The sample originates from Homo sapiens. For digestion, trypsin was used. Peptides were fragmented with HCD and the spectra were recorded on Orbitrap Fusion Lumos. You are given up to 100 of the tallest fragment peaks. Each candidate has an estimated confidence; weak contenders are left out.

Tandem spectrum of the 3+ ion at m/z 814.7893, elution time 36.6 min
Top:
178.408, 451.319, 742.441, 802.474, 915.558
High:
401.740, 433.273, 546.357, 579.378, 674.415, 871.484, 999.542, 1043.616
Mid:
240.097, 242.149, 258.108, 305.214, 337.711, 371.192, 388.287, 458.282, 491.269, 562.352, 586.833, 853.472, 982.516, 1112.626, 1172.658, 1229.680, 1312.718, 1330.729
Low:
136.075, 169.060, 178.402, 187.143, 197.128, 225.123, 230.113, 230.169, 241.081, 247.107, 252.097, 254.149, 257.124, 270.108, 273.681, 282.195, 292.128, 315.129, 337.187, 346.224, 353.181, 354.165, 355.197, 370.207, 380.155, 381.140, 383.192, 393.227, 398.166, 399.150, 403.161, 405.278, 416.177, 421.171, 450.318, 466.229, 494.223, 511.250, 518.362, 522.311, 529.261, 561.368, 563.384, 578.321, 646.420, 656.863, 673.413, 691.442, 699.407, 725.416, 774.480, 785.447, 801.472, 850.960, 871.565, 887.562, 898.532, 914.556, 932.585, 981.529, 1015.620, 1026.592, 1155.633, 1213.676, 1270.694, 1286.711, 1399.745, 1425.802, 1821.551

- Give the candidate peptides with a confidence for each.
  (tmtpro)-QLQQLQEGTLQEYQK(tmtpro)
Match confidence: confident, 99%
Alternative assignments: none

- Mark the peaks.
  136.075 → imm(Y)
230.113 → int. QE-CO
240.097 → int. QE-H2O
242.149 → int. LQ
257.124 → int. QQ
258.108 → int. QE
292.128 → int. YQ
305.214 → whole tag
315.129 → int. QEG
353.181 → int. LQE-H2O
370.207 → int. LQQ
371.192 → int. LQE
403.161 → int. QEY-H2O
405.278 → a1
416.177 → int. QEGT
421.171 → int. QEY
433.273 → b1
451.319 → y1
491.269 → y5-H2O++
518.362 → a2
546.357 → b2
561.368 → y2-H2O
562.352 → y2-NH3
579.378 → y2
646.420 → a3
674.415 → b3
725.416 → y3-NH3
742.441 → y3
774.480 → a4
785.447 → b4-NH3
802.474 → b4
853.472 → y4-H2O
871.484 → y4
887.562 → a5
898.532 → b5-NH3
915.558 → b5
981.529 → y5-H2O
982.516 → y5-NH3
999.542 → y5
1015.620 → a6
1026.592 → b6-NH3
1043.616 → b6
1112.626 → y6
1155.633 → b7-NH3
1172.658 → b7
1213.676 → y7
1229.680 → b8
1270.694 → y8
1312.718 → b9-H2O
1330.729 → b9
1399.745 → y9
1425.802 → b10-H2O